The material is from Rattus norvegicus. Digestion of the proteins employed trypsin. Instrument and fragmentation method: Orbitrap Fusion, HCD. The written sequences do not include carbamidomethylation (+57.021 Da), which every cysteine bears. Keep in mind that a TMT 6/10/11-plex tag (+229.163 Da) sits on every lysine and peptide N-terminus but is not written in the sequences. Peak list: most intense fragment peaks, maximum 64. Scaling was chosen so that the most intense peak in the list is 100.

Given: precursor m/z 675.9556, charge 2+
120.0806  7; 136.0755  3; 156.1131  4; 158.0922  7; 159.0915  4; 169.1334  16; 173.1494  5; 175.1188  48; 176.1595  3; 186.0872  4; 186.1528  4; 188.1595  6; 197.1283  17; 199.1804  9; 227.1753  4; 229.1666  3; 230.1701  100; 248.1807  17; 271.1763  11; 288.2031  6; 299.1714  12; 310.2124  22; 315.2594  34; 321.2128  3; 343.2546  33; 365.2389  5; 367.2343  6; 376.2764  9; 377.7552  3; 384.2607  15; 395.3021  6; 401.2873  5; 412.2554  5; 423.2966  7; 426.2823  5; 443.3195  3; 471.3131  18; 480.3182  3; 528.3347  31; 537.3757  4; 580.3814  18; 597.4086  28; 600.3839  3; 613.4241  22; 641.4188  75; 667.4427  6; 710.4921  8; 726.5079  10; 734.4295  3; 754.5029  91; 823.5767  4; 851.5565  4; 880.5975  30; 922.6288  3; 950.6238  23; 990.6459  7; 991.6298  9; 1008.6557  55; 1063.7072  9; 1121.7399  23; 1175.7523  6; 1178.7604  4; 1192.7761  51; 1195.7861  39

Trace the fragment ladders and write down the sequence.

The precursor appears at m/z 675.9556 with charge 2+; its neutral mass is 1349.897 Da.

y ladder, starting at 19.018 for water plus a proton, read from the C-terminus:
y1 175.1188: +156.1010 = R
y2 288.2031: +113.0843 = L/I
y3 401.2873: +113.0842 = L/I
y5 597.4086: +196.1213 = a mass that would fit P + V
y6 710.4921: +113.0835 = L/I
y7 823.5767: +113.0846 = L/I
y8 880.5975: +57.0208 = G
y9 1008.6557: +128.0582 = Q
What is left from the last y ion to MH+: 342.25 = L/I with the terminal +229.16

b series, reading in from the N-terminus, initial value a proton (1.007):
b1 343.2546: +342.2473 = L/I with the terminal +229.16
b2 471.3131: +128.0585 = Q
b3 528.3347: +57.0216 = G
b4 641.4188: +113.0841 = L/I
b5 754.5029: +113.0841 = L/I
b6 851.5565: +97.0536 = P
b7 950.6238: +99.0673 = V
b8 1063.7072: +113.0834 = L/I
MH+ less water exceeds the last b ion by 269.19, corresponding to a mass that would fit L/I + R

Result: IQGLIPVLLR, 1349.896 Da (calculated). The ladders do not distinguish L from I.

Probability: 99%
Peak identities:
- y1-NH3, 158.09
- int. PV-CO, 169.13
- y1, 175.12
- int. QG, 186.09
- int. PV, 197.13
- int. LI-CO, 199.18
- int. LI, 227.18
- tag ion, 230.17
- y2-NH3, 271.18
- y2, 288.20
- int. QGL, 299.17
- int. IPV, 310.21
- a1, 315.26
- b1, 343.25
- y3-NH3, 384.26
- y3, 401.29
- int. QGLI, 412.26
- int. LIPV, 423.30
- a2, 443.32
- b2, 471.31
- b3, 528.33
- y5-NH3, 580.38
- y5, 597.41
- a4, 613.42
- b4, 641.42
- p-NH3²⁺, 667.44
- y6, 710.49
- a5, 726.51
- b5, 754.50
- y7, 823.58
- b6, 851.56
- y8, 880.60
- a7, 922.63
- b7, 950.62
- y9-NH3, 991.63
- y9, 1008.66
- b8, 1063.71